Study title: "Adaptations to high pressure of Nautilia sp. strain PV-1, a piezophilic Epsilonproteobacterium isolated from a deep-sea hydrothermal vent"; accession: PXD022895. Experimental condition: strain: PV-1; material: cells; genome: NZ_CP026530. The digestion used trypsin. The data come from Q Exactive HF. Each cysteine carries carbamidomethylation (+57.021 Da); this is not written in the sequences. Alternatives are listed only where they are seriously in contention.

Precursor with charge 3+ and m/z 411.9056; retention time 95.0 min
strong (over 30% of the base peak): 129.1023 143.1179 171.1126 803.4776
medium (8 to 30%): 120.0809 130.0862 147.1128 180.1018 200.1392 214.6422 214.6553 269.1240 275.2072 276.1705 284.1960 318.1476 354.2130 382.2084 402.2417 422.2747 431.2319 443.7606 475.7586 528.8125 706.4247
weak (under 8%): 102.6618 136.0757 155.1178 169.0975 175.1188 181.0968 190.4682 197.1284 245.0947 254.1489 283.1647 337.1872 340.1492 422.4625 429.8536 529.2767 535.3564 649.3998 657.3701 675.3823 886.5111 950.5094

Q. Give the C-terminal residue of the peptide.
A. The residue is lysine (K).

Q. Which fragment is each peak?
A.
120.0809 → immonium F
129.1023 → y(1)-H2O
130.0862 → y(1)-NH3
143.1179 → a(2)
147.1128 → y(1)
171.1126 → b(2)
245.0947 → int. M(+15.99)P
269.1240 → int. PGN
275.2072 → y(2)
276.1705 → int. FK
284.1960 → b(3)
318.1476 → int. GIM(+15.99)
382.2084 → int. PGNI
402.2417 → y(7)++
422.2747 → y(3)
431.2319 → b(4)
443.7606 → y(8)-CH4SO++
475.7586 → y(8)++
529.2767 → int. PGNIF
535.3564 → y(4)
649.3998 → y(5)
657.3701 → int. PGNIFK
706.4247 → y(6)
803.4776 → y(7)
886.5111 → y(8)-CH4SO
950.5094 → y(8)

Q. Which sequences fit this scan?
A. IGIM(+15.99)PGNIFKK [0.99]

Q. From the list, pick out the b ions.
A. b2, b3 and b4.